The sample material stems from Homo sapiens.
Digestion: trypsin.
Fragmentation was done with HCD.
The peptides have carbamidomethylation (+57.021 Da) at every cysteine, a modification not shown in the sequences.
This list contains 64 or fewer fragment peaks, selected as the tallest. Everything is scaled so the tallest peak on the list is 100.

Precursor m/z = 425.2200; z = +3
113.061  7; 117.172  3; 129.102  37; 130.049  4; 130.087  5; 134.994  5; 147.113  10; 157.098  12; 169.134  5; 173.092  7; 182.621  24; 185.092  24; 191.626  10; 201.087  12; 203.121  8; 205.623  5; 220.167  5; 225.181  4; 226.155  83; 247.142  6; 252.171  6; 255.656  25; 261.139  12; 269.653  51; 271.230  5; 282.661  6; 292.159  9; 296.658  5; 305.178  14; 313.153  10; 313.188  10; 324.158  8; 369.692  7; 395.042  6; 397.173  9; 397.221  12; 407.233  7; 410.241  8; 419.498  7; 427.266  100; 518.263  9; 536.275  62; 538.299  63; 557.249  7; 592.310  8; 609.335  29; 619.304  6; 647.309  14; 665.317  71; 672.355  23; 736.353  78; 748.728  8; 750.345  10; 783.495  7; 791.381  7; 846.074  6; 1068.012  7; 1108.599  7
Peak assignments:
y1	147.113
y3	407.233
y4	536.275
y5	665.317
y6	736.353
b2	226.155
b3	313.188
b3^2+	157.098
b4	410.241
b4^2+	205.623
b5	538.299
b5^2+	269.653
b6	609.335
b7^2+	369.692
y1-H2O	129.102
y1-NH3	130.087
y4-H2O	518.263
y5-H2O	647.309
y5-H2O^2+	324.158
y6-CH4SO	672.355
b5-NH3^2+	261.139
b6-NH3	592.310
b6-NH3^2+	296.658
internal AE-CO	173.092
internal PS	185.092
internal AE	201.087
internal SPQ	313.153
Suggested sequence: KPSPQAEEM[+15.9949]LK (99%)
Modified residues: oxidation on M9; Monoisotopic mass: 1272.6384 Da; Explained intensity: 66%; Taxon: Homo sapiens; Order taken from the database: K1-P2, M9-L10